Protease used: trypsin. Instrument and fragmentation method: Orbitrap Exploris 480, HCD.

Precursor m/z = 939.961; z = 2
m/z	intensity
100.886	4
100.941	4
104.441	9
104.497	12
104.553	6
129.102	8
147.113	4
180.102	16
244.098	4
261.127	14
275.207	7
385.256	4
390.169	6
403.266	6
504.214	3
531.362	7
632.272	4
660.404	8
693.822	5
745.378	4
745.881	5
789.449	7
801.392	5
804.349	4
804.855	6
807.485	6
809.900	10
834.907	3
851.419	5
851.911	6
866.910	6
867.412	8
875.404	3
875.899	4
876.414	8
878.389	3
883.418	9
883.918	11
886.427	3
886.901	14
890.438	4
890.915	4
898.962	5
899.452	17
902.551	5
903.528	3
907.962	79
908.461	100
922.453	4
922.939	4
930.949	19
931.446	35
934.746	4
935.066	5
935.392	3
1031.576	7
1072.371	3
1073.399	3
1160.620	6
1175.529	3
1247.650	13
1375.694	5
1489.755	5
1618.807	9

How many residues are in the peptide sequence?
15 residues.

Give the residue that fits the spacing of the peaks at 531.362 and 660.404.
The residue matching the gap of 129.042 is glutamate (E), residue mass 129.043.

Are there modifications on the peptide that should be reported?
Yes. To report: oxidation on M2.

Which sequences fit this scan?
IM[Oxidation]ENQSEELEEKQKK
Reliability: 0.99
Other contenders: none close

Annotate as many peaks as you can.
y1 147.113
y2 275.207
y3 403.266
y4 531.362
y5 660.404
y6 789.449
y8 1031.576
y9 1160.620
y10 1247.650
y11 1375.694
y12 1489.755
y12++ 745.378
y13 1618.807
y13++ 809.900
y14++ 883.418
b2 261.127
b3 390.169
b4 504.214
b5 632.272
b14++ 866.910
y1-H2O 129.102
y3-H2O 385.256
y13-NH3++ 801.392
y14-CH4SO++ 851.419
precursor-CH4SO++ 907.962
precursor-H2O++ 930.949
precursor-NH3++ 931.446
y12++ M+1 745.881
b14++ M+1 867.412
y14++ M+1 883.918
precursor-CH4SO++ M+1 908.461

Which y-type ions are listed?
y1, y2, y3, y4, y5, y6, y8, y9, y10, y11, y12, y13 and y14.